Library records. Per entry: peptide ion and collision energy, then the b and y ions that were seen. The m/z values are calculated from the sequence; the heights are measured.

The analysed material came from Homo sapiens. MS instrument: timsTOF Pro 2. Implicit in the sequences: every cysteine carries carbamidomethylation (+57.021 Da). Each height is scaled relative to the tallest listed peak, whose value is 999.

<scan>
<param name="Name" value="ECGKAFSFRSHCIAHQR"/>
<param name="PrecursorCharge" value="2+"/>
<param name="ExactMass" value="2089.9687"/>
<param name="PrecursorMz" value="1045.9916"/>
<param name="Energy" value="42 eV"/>
<productMz>546.23 693.30 780.33 927.40 1164.58 1311.65 1398.68</productMz>
<y>999 623 843 403 614 422 403</y>
<ion>"b5" "b6" "b7" "b8" "y9" "y10" "y11"</ion>
</scan>

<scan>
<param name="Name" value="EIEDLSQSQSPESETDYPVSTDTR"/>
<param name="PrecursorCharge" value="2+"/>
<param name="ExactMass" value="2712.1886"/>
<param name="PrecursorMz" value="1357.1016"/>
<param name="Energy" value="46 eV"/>
<productMz>391.19 579.27 600.29 775.39 938.46 1030.47 1117.50 1154.53 1370.61 1559.67</productMz>
<y>437 487 227 999 84 403 201 462 84 92</y>
<ion>"y3" "y5" "b5" "y7" "y8" "b9" "b10" "y10" "y12" "b14"</ion>
</scan>

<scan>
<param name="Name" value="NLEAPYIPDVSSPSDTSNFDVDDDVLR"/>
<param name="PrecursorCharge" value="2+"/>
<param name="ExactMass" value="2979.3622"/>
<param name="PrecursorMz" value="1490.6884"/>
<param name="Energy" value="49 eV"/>
<productMz>428.21 502.30 688.33 732.35 801.41 1112.56 1294.59 1395.64 1585.74 1686.79</productMz>
<y>714 999 803 535 910 928 446 178 178 178</y>
<ion>"b4" "y4" "b6" "y6" "b7" "b10" "y11" "y12" "b15" "b16"</ion>
</scan>

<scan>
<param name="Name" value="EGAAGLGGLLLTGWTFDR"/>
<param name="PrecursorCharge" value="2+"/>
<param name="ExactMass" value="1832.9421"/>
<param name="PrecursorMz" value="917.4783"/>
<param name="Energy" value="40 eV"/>
<productMz>290.15 437.21 499.25 538.26 724.34 726.38 781.36 839.46 882.41 952.55 995.49 1108.58 1110.62 1278.68 1335.71 1505.81</productMz>
<y>999 658 357 373 301 357 198 380 491 341 491 87 135 246 357 79</y>
<ion>"y2" "y3" "b6" "y4" "y5" "b9" "y6" "b10" "y7" "b11" "y8" "y9" "b13" "y11" "y12" "y14"</ion>
</scan>

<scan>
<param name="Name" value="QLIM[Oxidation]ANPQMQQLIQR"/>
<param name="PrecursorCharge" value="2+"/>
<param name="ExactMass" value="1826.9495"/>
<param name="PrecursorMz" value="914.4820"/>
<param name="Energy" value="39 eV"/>
<productMz>242.15 303.18 355.23 416.26 502.27 529.35 573.31 657.40 687.35 785.46 912.46 916.50 1043.50 1044.56 1141.61 1171.56 1255.66 1299.62 1326.69 1473.73</productMz>
<y>390 584 635 525 449 618 457 483 601 313 322 669 85 93 999 237 372 212 508 229</y>
<ion>"b2" "y2" "b3" "y3" "b4" "y4" "b5" "y5" "b6" "y6" "b8" "y7" "b9" "y8" "y9" "b10" "y10" "b11" "y11" "y12"</ion>
</scan>

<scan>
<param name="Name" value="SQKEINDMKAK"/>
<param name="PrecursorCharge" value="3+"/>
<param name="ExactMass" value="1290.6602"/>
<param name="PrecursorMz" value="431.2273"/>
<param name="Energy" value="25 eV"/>
<productMz>218.15 239.15 344.19 346.24 353.68 410.22 473.24 477.29 538.79 586.32 592.31 602.82 700.36 706.36 815.39 819.44 946.43 948.48</productMz>
<y>402 735 308 421 339 402 333 685 999 383 754 251 320 440 88 270 163 559</y>
<ion>"y2" "y4^2+" "b3" "y3" "y6^2+" "y7^2+" "b4" "y4" "y9^2+" "b5" "y5" "y10^2+" "b6" "y6" "b7" "y7" "b8" "y8"</ion>
</scan>

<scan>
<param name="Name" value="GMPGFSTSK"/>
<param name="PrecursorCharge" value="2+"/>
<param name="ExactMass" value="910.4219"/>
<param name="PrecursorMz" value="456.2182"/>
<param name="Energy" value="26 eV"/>
<productMz>234.14 286.12 335.19 422.22 569.29 626.31 723.37</productMz>
<y>99 44 68 116 138 977 999</y>
<ion>"y2" "b3" "y3" "y4" "y5" "y6" "y7"</ion>
</scan>

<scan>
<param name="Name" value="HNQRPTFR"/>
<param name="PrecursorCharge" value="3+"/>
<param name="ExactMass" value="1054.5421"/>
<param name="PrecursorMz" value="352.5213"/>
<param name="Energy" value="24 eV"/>
<productMz>268.64 322.19 380.17 402.73 423.24 459.75 520.29 633.32 676.39</productMz>
<y>166 91 93 71 143 999 484 73 102</y>
<ion>"b4^2+" "y2" "b3" "y6^2+" "y3" "y7^2+" "y4" "b5" "y5"</ion>
</scan>

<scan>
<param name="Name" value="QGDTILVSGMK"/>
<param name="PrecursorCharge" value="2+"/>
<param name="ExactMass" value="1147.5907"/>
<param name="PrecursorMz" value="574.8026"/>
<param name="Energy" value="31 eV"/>
<productMz>278.15 301.11 335.17 402.16 422.21 515.25 521.28 634.36 727.40 747.44 814.43 848.49 963.52 1020.54</productMz>
<y>334 406 96 40 191 263 784 999 163 494 103 151 239 195</y>
<ion>"y2" "b3" "y3" "b4" "y4" "b5" "y5" "y6" "b7" "y7" "b8" "y8" "y9" "y10"</ion>
</scan>

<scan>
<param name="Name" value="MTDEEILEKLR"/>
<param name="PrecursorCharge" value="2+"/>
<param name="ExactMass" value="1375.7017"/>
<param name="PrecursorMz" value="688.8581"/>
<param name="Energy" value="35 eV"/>
<productMz>233.10 288.20 348.12 416.30 477.16 545.34 606.21 658.42 719.29 771.51 832.38 900.55 961.42 1029.59 1144.62 1202.60 1245.67</productMz>
<y>301 868 501 362 327 999 441 929 323 624 209 973 205 192 842 166 205</y>
<ion>"b2" "y2" "b3" "y3" "b4" "y4" "b5" "y5" "b6" "y6" "b7" "y7" "b8" "y8" "y9" "b10" "y10"</ion>
</scan>

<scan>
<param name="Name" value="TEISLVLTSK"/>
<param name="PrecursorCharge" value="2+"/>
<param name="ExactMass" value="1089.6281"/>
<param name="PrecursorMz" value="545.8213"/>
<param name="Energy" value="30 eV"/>
<productMz>231.10 335.19 344.18 448.28 544.30 547.34 660.43 747.46 756.45 860.55 989.59</productMz>
<y>289 166 87 158 60 134 431 959 152 999 145</y>
<ion>"b2" "y3" "b3" "y4" "b5" "y5" "y6" "y7" "b7" "y8" "y9"</ion>
</scan>

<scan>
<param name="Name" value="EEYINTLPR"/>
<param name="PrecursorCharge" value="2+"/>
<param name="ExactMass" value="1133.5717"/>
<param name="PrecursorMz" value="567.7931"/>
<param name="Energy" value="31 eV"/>
<productMz>259.09 272.17 385.26 422.16 486.30 600.35 713.43 863.41 876.49 1005.54</productMz>
<y>370 603 349 421 125 999 343 73 557 62</y>
<ion>"b2" "y2" "y3" "b3" "y4" "y5" "y6" "b7" "y7" "y8"</ion>
</scan>

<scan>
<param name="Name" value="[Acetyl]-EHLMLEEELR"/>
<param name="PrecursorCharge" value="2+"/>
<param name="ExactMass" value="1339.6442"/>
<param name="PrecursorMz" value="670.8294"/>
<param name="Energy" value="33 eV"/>
<productMz>417.25 546.29 553.24 666.33 675.33 788.41 795.37 924.41</productMz>
<y>306 451 170 64 815 999 153 156</y>
<ion>"y3" "y4" "b4" "b5" "y5" "y6" "b6" "b7"</ion>
</scan>

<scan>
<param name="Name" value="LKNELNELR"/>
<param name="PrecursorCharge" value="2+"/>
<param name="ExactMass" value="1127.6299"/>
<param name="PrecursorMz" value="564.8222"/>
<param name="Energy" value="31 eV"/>
<productMz>288.20 356.23 644.37 773.42 841.44 887.46 1015.55</productMz>
<y>616 654 215 999 523 196 345</y>
<ion>"y2" "b3" "y5" "y6" "b7" "y7" "y8"</ion>
</scan>